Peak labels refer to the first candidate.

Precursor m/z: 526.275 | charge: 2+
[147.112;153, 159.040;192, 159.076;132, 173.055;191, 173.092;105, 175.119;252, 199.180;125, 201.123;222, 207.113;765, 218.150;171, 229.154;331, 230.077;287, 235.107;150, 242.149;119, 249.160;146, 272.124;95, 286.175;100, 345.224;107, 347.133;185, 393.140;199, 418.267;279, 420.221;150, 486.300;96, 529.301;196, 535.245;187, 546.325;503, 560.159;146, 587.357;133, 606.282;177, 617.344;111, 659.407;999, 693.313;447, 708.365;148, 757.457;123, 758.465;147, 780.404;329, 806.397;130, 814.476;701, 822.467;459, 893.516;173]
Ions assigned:
  147.112 y_1 +K
  218.150 y_2 +A
  418.267 y_4 +SL
  546.325 y_5 +Q
  659.407 y_6 +L
  822.467 y_7 +Y
  893.516 y_8 +A
  159.040 b_1 +[Carbamyl]-D
  230.077 b_2 +A
  393.140 b_3 +Y
  201.123 y_2-NH3
  529.301 y_5-NH3
Top candidate: [Carbamyl]-DAYLQSLAK 99%
Calculated monoisotopic mass: 1050.5346 Da; Cleavages seen: 7 of 8

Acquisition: The sample was prepared from Homo sapiens. Sample details: strain: NB4; material: cells; medium: RPMI-1640; method: label-free nanoLC-MS/MS, Q Exactive, Top10 HCD. Proteolysis: trypsin. Fragmentation: HCD.